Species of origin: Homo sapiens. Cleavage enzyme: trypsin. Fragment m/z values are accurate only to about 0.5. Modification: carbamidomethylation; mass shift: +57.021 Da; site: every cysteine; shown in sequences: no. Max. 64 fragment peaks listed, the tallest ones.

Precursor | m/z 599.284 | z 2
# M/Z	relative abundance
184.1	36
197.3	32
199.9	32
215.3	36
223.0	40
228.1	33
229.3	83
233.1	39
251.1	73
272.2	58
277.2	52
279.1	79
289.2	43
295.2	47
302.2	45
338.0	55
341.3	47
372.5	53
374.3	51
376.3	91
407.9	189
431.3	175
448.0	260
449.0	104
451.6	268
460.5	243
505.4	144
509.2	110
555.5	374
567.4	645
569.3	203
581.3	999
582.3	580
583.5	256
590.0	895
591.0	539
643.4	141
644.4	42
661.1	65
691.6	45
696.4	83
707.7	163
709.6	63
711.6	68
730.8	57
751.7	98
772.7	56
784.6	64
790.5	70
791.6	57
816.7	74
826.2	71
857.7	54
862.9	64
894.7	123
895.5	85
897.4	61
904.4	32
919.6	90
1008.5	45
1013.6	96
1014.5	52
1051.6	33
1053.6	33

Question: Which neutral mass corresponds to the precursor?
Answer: Computed: 1196.553 Da. Method: (m/z − 1.00728) × 2.

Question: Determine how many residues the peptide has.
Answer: 9 residues long.

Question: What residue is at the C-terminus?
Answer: Residue: lysine (K).

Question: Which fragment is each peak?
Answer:
* 431.3 = y3 +HM[Oxidation]K
* 643.4 = y5 +LV
* 790.5 = y6 +F
* 919.6 = y7 +E
* 460.5 = y7^2
* 279.1 = b2 +YD
* 407.9 = b3 +E
* 555.5 = b4 +F
* 904.4 = b7 +LVH
* 1051.6 = b8 +M[Oxidation]
* 277.2 = y2-NH3
* 251.1 = a2
* 590.0 = precursor-H2O^2
* 644.4 = y5 isotope

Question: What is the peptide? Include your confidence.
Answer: YDEFLVHM[Oxidation]K
ID confidence: very high

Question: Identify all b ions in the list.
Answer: b2, b3, b4, b7 and b8.

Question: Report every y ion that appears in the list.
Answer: y3, y5, y6 and y7.

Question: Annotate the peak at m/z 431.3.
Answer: The peak at m/z 431.3 is y3: the last 3 residues (HMK), charge 1+.